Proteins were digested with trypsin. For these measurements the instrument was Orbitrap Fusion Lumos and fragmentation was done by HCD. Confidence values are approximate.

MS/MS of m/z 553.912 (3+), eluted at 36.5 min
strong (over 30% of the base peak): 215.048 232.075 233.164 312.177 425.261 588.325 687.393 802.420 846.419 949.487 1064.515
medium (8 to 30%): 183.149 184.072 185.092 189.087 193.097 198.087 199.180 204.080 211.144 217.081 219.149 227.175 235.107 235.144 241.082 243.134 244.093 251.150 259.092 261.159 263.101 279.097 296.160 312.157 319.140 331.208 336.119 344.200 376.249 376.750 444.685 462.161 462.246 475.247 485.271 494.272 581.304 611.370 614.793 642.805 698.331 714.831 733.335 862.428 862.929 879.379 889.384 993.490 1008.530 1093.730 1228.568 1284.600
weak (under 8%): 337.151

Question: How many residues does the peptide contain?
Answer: Length: 14 residues.

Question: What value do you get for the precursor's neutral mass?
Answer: It is 1658.714 Da, since (m/z − 1.00728) × 3 gives that value.

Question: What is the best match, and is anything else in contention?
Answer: AC[+57.0215]GSGYDFDVYIHR, 99%

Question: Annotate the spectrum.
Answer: 204.08 = a_2 | 232.08 = b_2 | 235.11 = DF-CO internal | 251.15 = IH internal | 263.10 = DF internal | 279.10 = YD internal | 312.18 = y_2 | 336.12 = GYD internal | 344.20 = y_5^2+ | 425.26 = y_3 | 475.25 = y_7^2+ | 588.33 = y_4 | 642.81 = y_10^2+ | 687.39 = y_5 | 714.83 = y_12^2+ | 802.42 = y_6 | 949.49 = y_7 | 1064.52 = y_8 | 1284.60 = y_10

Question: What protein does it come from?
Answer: NADH dehydrogenase [ubiquinone] flavoprotein 1, mitochondrial (CTHT_0040970, G0SA46, Chaetomium thermophilum), residues 212 to 225.

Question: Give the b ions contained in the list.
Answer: b2.

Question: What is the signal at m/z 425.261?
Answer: The ion observed at m/z 425.261 is y_3. It represents the last 3 residues (IHR), charge 1+.

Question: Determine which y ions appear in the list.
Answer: y2, y3, y4, y5, y6, y7, y8, y10 and y12.